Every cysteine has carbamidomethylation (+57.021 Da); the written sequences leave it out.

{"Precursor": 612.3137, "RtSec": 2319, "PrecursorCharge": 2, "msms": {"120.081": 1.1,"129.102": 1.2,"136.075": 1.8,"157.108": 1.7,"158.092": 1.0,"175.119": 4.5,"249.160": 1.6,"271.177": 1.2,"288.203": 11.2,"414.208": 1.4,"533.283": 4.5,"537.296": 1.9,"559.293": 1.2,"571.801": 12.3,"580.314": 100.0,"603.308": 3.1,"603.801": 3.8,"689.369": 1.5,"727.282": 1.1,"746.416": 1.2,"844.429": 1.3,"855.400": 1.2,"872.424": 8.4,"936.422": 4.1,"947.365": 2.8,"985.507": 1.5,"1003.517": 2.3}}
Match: RQEFM(ox)VELR
ID confidence: 0.90
PTMs: oxidation on M5 | Calculated monoisotopic mass: 1222.6128 Da | Mass error: +0.0 ppm | Cleavages seen: 3 of 8 | Protein match: Protein TRIGALACTOSYLDIACYLGLYCEROL 4, chloroplastic (KIW84_014172, A0A9D5BMH1) | Position in protein: 560-568 | Measured neutral mass: 1222.613 Da
Matched peaks: 175.119 y1+; 288.203 y2+; 414.208 b3+; 936.422 b7+; 157.108 y1-H2O+; 158.092 y1-NH3+; 271.177 y2-NH3+; 746.416 y6-CH4SO+; 1003.517 y8-CH4SO+; 872.424 b7-CH4SO+; 985.507 b8-CH4SO+; 580.314 p-CH4SO++; 603.308 p-H2O++; 603.801 p-NH3++; 120.081 immonium F

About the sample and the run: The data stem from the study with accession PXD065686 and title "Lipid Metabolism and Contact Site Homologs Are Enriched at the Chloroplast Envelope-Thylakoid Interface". In terms of species, the sample is from Lathyrus oleraceus. Sample details: material: chloroplast membrane fraction; extract: sucrose gradient membrane fraction, in-gel tryptic digest. The protease used was trypsin. For these measurements the instrument was Orbitrap Eclipse.